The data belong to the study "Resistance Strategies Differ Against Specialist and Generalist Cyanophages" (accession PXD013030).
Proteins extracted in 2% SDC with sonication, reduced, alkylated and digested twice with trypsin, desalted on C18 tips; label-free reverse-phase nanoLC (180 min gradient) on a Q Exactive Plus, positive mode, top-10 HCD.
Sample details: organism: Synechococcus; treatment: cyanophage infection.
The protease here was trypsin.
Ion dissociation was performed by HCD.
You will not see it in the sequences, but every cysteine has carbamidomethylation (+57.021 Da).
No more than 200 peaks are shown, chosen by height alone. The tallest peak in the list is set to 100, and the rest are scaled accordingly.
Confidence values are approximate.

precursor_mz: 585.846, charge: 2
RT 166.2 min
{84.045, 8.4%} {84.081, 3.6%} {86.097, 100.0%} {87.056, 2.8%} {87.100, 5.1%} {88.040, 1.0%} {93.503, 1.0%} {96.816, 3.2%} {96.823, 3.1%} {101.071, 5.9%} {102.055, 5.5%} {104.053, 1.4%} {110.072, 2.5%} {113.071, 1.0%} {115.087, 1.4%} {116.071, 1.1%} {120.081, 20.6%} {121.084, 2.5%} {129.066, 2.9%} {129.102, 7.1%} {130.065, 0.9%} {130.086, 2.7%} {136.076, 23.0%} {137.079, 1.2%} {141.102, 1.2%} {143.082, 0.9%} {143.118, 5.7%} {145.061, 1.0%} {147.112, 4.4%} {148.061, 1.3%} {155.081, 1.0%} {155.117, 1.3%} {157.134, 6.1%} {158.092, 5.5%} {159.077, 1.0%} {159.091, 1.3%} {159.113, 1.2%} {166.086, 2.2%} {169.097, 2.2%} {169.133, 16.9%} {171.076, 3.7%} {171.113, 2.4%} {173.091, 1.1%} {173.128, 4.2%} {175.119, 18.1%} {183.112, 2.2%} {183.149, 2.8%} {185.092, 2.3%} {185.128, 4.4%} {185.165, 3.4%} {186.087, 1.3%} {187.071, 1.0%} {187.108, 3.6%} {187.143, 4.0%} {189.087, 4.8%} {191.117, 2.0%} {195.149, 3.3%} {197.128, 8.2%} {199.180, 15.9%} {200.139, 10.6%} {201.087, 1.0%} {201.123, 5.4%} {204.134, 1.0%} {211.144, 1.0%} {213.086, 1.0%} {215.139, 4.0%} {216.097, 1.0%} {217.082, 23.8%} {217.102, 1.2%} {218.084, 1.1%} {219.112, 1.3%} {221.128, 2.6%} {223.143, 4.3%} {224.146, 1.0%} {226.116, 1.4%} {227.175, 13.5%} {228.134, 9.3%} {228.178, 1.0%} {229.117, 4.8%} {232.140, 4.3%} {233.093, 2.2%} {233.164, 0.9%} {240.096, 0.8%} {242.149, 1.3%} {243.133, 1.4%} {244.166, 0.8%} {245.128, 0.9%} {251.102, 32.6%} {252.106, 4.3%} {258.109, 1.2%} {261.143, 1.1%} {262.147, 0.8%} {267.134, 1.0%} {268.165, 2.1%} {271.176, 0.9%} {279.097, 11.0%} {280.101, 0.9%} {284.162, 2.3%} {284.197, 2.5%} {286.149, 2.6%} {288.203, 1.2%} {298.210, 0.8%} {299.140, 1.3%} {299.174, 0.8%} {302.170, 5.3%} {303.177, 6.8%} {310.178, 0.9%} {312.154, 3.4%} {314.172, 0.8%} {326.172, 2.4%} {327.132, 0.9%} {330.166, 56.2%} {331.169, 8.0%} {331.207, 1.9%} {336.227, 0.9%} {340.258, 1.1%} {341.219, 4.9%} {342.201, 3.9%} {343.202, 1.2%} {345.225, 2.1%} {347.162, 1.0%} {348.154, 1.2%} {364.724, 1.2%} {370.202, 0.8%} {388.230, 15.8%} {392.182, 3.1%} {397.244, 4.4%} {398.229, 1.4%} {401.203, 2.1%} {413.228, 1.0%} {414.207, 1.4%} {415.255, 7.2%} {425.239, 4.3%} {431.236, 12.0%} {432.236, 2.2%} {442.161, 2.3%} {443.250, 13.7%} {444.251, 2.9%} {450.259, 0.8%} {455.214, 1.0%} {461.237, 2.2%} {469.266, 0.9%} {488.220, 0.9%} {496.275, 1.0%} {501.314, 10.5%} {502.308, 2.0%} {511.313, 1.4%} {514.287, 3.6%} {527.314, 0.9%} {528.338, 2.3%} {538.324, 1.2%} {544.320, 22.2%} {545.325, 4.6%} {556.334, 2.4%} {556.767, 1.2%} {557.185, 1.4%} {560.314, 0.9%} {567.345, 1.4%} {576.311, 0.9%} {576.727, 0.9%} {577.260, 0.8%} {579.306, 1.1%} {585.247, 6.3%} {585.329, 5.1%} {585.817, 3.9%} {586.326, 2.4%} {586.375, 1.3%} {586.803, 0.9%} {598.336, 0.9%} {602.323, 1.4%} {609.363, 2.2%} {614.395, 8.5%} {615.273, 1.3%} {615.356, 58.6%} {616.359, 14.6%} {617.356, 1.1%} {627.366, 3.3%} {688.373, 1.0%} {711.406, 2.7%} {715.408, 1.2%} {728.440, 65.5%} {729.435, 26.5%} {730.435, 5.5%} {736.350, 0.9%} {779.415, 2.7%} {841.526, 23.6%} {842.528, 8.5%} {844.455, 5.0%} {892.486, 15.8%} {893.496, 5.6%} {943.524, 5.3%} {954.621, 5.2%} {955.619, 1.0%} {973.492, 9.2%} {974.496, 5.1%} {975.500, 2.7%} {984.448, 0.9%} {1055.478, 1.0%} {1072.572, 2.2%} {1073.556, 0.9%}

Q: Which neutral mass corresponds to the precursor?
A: The expression (m/z − 1.00728) × 2 evaluates to 1169.677 Da.

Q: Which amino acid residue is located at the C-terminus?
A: That is arginine (R).

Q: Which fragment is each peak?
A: y1 +R 175.119, y2 +Q 303.177, y3 +Q 431.236, y4 +L 544.320, y5 +A 615.356, y6 +L 728.440, y6^2 364.724, y7 +L 841.526, b2 +TD 217.082, b3 +L 330.166, b4 +L 443.250, b5 +L 556.334, b6 +A 627.366, y1-NH3 158.092, y2-NH3 286.149, y3-H2O 413.228, y3-NH3 414.207, y5-NH3 598.336, b3-H2O 312.154, b4-H2O 425.239, b5-H2O 538.324, b6-H2O 609.363, a2 189.087, a3 302.170, a4 415.255, a5 528.338, int LA-CO 157.134, int LA 185.128, int LL-CO 199.180, int DL-CO 201.123, int LL 227.175, int DL 229.117, int LQ 242.149, int LLA 298.210, int LLL 340.258, int DLL 342.201, immonium Q-NH3 84.045, immonium L/I 86.097, immonium D 88.040, immonium Q 101.071, immonium L/I iso1 87.100, b2 iso1 218.084, int LL iso1 228.178, b3 iso1 331.169, int DLL iso1 343.202, y3 iso1 432.236, b4 iso1 444.251, y4 iso1 545.325, y5 iso1 616.359, y5 iso2 617.356, y7 iso1 842.528

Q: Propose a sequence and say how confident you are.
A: TDLLLALQQR
Confidence: secure

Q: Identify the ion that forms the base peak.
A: m/z 86.097 is identified as immonium L/I, representing the immonium ion of leucine or isoleucine.

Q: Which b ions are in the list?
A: b2, b3, b4, b5 and b6.